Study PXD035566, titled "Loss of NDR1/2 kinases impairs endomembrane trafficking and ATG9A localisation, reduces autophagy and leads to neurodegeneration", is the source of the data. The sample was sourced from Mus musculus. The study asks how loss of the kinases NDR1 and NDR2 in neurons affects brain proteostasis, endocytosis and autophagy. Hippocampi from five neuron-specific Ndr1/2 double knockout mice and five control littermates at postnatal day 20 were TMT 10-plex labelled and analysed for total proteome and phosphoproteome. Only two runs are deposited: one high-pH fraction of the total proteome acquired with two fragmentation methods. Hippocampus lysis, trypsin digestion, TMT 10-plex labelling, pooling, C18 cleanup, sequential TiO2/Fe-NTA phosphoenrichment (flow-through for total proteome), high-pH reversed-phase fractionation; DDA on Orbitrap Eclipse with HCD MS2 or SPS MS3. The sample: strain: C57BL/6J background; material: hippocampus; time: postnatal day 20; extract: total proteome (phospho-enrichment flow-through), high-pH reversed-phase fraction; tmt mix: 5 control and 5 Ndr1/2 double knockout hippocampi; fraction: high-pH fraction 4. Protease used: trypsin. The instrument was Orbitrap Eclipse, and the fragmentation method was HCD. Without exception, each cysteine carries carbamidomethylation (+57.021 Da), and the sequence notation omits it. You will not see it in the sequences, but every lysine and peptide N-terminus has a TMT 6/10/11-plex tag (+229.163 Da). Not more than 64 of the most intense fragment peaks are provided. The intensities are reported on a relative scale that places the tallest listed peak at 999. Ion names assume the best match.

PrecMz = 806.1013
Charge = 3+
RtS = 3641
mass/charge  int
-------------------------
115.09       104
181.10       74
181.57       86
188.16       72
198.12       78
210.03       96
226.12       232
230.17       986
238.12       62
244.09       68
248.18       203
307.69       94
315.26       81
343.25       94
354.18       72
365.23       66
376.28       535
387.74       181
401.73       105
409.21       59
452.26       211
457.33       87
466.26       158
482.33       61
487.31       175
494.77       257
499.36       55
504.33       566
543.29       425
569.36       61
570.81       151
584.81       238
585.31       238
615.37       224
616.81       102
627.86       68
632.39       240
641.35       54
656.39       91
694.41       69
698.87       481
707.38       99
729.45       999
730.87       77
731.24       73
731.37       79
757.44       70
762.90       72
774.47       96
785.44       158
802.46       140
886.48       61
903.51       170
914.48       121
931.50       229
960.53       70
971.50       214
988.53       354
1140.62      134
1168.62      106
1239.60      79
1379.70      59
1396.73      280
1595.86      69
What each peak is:
* 376.28 = y1 +K
* 504.33 = y2 +Q
* 632.39 = y3 +Q
* 729.45 = y4 +P
* 365.23 = y4++
* 343.25 = b1 +L
* 499.36 = b2 +R
* 802.46 = b5 +SSE
* 401.73 = b5++
* 931.50 = b6 +E
* 466.26 = b6++
* 988.53 = b7 +G
* 494.77 = b7++
* 543.29 = b8++ +P
* 616.81 = b9++ +M(ox)
* 730.87 = b11++ +LD
* 487.31 = y2-NH3
* 615.37 = y3-NH3
* 482.33 = b2-NH3
* 569.36 = b3-NH3
* 656.39 = b4-NH3
* 785.44 = b5-NH3
* 914.48 = b6-NH3
* 971.50 = b7-NH3
* 1168.62 = b9-CH4SO
* 1396.73 = b11-CH4SO
* 315.26 = a1
* 774.47 = a5
* 903.51 = a6
* 960.53 = a7
* 198.12 = PQ-CO internal
* 226.12 = PQ internal
* 244.09 = DQ internal
* 354.18 = PQQ internal
* 230.17 = tag ion
* 731.37 = b11++ isotope
Proposed peptide: LRSSEEGPM(ox)LDQVPQQK, 0.99
Mods: oxidation on M9; Chemical formula: C97[13C]8H176N26[15N]2O34S; Precursor mass error: -0.5 ppm; Intensity explained: 70%; Backbone bonds with an ion: 12 of 16; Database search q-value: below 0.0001